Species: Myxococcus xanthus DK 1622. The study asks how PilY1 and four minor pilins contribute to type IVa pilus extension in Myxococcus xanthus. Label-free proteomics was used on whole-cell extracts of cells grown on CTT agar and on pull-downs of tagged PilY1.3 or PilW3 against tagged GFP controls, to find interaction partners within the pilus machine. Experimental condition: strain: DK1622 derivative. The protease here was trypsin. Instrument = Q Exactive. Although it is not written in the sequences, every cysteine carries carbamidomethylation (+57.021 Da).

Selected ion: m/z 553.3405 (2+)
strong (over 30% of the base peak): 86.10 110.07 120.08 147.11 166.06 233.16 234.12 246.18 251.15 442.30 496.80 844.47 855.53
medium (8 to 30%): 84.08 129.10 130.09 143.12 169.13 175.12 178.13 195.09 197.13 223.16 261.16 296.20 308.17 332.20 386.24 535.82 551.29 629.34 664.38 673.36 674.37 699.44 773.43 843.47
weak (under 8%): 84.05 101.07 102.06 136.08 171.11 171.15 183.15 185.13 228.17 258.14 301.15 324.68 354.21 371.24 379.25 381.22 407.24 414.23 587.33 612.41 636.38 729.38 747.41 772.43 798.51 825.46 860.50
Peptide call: LHGVSGIPVVK
How sure: toss-up, 50%
Other contenders: IHGVSGIPVVK [toss-up, 50%]
The I/L forms fit the peaks equally well.
Fragment ions under the best match: y1 = 147.11; y2 = 246.18; y4 = 442.30; y6 = 612.41; y7 = 699.44; y8 = 798.51; y9 = 855.53; y10^2 = 496.80; b2 = 251.15; b3 = 308.17; b4 = 407.24; b6 = 551.29; b7 = 664.38; b8^2 = 381.22; b9 = 860.50; y1-18 = 129.10; y1-17 = 130.09; y2-18 = 228.17; a2 = 223.16; a4 = 379.25; a7 = 636.38; GI-28 internal = 143.12; PV-28 internal = 169.13; GI internal = 171.11; HG internal = 195.09; PV internal = 197.13; SGI internal = 258.14; PVV internal = 296.20; GVSG internal = 301.15; K-17 immonium = 84.08; L/I immonium = 86.10; H immonium = 110.07